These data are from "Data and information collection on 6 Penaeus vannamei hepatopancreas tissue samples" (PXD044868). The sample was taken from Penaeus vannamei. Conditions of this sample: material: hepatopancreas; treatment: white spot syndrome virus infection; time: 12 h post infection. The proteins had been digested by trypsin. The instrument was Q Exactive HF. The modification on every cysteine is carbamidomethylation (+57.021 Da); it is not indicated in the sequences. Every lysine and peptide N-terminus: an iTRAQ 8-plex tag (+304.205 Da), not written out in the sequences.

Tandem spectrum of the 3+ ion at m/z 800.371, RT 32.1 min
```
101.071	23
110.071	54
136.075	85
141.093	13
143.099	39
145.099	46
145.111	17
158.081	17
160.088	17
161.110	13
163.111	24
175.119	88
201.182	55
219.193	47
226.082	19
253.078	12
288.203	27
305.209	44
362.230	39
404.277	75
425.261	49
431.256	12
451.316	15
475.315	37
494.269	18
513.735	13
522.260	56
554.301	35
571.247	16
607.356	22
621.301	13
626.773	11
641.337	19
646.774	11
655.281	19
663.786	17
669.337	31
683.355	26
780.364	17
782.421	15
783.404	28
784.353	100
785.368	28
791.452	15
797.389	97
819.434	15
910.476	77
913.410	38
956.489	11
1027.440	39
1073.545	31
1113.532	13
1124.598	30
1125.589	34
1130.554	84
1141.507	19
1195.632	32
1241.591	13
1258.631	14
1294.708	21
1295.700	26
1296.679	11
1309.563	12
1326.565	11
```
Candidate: GCFDENNQGYINEEHLR
P(correct): 0.99
Modified residues: only the fixed ones | Formula: C94[13C]7H151N30[15N]O35S | Bonds covered: 16 of 16 | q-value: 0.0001 | Termini: one end was not made by the enzyme
Annotated peaks: 175.12 = y1+; 288.20 = y2+; 425.26 = y3+; 554.30 = y4+; 683.36 = y5+; 797.39 = y6+; 910.48 = y7+; 1073.55 = y8+; 1130.55 = y9+; 1258.63 = y10+; 362.23 = b1+; 522.26 = b2+; 669.34 = b3+; 784.35 = b4+; 913.41 = b5+; 1027.44 = b6+; 1141.51 = b7+; 1326.57 = b9+; 780.36 = y6-NH3+; 1113.53 = y9-NH3+; 1241.59 = y10-NH3+; 621.30 = y10-NH3++; 1309.56 = b9-NH3+; 494.27 = a2+; 641.34 = a3+; 101.07 = Q immonium; 110.07 = H immonium; 136.08 = Y immonium